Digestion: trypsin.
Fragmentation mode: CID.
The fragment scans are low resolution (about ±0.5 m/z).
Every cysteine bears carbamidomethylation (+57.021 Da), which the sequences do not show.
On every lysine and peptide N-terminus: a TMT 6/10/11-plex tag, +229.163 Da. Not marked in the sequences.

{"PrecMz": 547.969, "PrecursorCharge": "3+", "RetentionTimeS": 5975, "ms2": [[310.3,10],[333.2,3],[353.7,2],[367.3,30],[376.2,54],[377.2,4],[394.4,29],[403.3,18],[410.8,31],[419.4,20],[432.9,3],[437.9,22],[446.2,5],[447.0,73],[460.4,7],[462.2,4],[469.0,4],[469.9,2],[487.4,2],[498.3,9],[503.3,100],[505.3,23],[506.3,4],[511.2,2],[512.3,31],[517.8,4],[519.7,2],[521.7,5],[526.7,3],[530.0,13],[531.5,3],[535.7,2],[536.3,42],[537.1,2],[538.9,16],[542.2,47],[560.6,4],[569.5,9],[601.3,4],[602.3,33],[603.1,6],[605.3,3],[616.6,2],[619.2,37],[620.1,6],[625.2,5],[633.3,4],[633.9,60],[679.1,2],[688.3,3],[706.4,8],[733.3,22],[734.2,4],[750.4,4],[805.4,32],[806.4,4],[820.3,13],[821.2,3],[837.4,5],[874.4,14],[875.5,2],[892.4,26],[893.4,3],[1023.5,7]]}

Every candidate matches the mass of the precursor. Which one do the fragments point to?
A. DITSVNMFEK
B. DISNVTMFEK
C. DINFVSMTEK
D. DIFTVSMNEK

D

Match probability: 0.99
Fragment matches:
y3++ 310.3
y1 376.2
y1 isotope 377.2
b5-H2O++ 394.4
b5++ 403.3
y5++ 419.4
b6-H2O++ 437.9
b6++ 447.0
b7-H2O++ 503.3
y2 505.3
y2 isotope 506.3
b7++ 512.3
precursor-H2O+++ 542.2
b8++ 569.5
y3-H2O 601.3
y3-NH3 602.3
y3-NH3 isotope 603.1
b3 605.3
y3 619.2
y3 isotope 620.1
b9++ 633.9
b4-H2O 688.3
b4 706.4
y4-NH3 733.3
y4-NH3 isotope 734.2
y4 750.4
b5 805.4
b5 isotope 806.4
y5-NH3 820.3
y5-NH3 isotope 821.2
y5 837.4
b6-H2O 874.4
b6-H2O isotope 875.5
b6 892.4
b6 isotope 893.4
b7 1023.5